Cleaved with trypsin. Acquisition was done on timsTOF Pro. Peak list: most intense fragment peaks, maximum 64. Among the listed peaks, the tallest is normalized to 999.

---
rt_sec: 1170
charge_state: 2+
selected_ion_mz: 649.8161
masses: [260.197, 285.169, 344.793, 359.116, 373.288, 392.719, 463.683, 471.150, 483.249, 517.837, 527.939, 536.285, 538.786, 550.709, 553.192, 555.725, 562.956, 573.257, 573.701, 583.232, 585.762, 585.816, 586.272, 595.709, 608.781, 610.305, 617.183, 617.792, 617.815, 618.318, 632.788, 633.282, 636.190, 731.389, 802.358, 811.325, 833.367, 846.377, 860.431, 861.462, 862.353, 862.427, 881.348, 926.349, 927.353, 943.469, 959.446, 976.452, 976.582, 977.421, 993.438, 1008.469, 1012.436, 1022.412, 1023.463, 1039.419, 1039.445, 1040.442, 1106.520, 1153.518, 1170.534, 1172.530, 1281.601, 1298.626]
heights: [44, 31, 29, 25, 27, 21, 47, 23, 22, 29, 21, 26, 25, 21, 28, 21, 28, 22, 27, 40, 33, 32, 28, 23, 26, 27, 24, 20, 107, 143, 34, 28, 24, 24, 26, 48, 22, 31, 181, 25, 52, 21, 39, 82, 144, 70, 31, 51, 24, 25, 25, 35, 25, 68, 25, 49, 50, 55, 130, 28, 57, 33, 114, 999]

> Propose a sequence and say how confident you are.
1) KYM[+15.9949]EENDLLK | very high, 99%

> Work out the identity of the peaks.
260.197 is y2 | 373.288 is y3 | 731.389 is y6 | 860.431 is y7 | 1170.534 is y9 | 585.762 is y9++ | 811.325 is b6 | 926.349 is b7 | 463.683 is b7++ | 1039.445 is b8 | 943.469 is y8-CH4SO | 1153.518 is y9-NH3 | 633.282 is b5-CH4SO | 862.353 is b7-CH4SO | 1022.412 is b8-NH3 | 617.815 is p-CH4SO++ | 1298.626 is p | 618.318 is p-CH4SO++ 13C | 1040.442 is b8 13C

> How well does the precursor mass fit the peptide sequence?
Theoretical m/z 649.8185; mass error -3.7 ppm.

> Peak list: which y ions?
y2, y3, y6, y7 and y9.